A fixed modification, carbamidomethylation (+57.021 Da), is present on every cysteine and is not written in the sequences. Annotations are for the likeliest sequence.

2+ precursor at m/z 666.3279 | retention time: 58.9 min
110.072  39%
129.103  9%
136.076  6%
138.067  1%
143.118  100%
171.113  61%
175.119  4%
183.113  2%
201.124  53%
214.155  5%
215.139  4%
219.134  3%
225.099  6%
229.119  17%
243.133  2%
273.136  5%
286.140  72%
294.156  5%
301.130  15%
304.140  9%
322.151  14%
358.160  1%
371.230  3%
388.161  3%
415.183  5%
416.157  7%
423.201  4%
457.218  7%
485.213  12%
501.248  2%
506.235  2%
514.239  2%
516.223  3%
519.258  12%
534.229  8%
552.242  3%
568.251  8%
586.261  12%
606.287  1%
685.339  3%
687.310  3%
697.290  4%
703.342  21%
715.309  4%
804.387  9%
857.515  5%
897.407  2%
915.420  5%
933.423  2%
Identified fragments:
y2 +TV 219.13
y4 +HY 519.26
y5 +S 606.29
y6 +P 703.34
y7 +T 804.39
y8 +E 933.42
b2 +GL 171.11
b3 +D 286.14
y2-H2O 201.12
y4-H2O 501.25
y6-H2O 685.34
y8-H2O 915.42
a2 143.12
IE-CO internal 215.14
SH internal 225.10
LD internal 229.12
IE internal 243.13
HY-CO internal 273.14
HY internal 301.13
PSH-H2O internal 304.14
PSH internal 322.15
DIE internal 358.16
SHY internal 388.16
ETPS internal 415.18
TPSH internal 423.20
PSHY internal 485.21
PSHYT internal 586.26
imm. H 110.07
imm. Y 136.08
Best match: GLDIETPSHYTV
Probability: 99%
Also possible: none
Mods: none; Theoretical neutral mass: 1330.6405 Da; Intensity explained: 85%; Backbone bonds with an ion: 8 of 11; Neutral mass: 1330.641 Da; Order not shown by the fragments: G1-L2, H9-Y10, T11-V12

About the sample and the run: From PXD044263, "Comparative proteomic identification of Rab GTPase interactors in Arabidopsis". The material is from Arabidopsis thaliana. Peptides were produced with trypsin as the protease. Data were collected on Q Exactive.